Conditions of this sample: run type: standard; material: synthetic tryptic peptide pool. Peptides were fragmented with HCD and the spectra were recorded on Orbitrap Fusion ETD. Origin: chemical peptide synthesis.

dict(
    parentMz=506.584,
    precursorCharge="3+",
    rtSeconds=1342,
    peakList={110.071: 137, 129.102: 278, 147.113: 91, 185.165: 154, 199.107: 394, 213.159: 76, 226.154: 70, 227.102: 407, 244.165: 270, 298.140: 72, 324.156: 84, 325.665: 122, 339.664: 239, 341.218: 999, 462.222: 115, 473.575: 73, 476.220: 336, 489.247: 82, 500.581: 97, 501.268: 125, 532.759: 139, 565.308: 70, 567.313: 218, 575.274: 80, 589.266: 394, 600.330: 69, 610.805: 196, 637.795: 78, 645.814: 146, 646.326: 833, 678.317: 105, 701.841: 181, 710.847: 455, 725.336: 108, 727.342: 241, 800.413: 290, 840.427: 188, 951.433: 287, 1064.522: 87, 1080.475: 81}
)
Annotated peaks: imm. H (110.071) | y1-H2O (129.102) | y1 (147.113) | a2 (199.107) | y2-H2O (226.154) | b2 (227.102) | y2 (244.165) | b3 (298.140) | int. PEP (324.156) | b7(2+) (339.664) | y3 (341.218) | b9(2+) (476.220) | y8(2+) (489.247) | p-H2O(3+) (500.581) | y9(2+) (532.759) | y5 (567.313) | b11(2+) (589.266) | y11(2+) (610.805) | b12(2+) (637.795) | y12(2+) (646.326) | b7 (678.317) | y13-H2O(2+) (701.841) | y13(2+) (710.847) | y6 (727.342) | y7 (840.427) | b9 (951.433) | y9 (1064.522)
Candidates:
#1 PEAGVSHLC[Carbamidomethyl]PEPPK (prob. 0.99)
PTMs: carbamidomethylation on C9; Molecular formula: C66H104N18O21S; Measured neutral mass: 1516.730 Da; Specificity: one end was not made by the enzyme; Order not shown by the fragments: G4-V5, P10-E11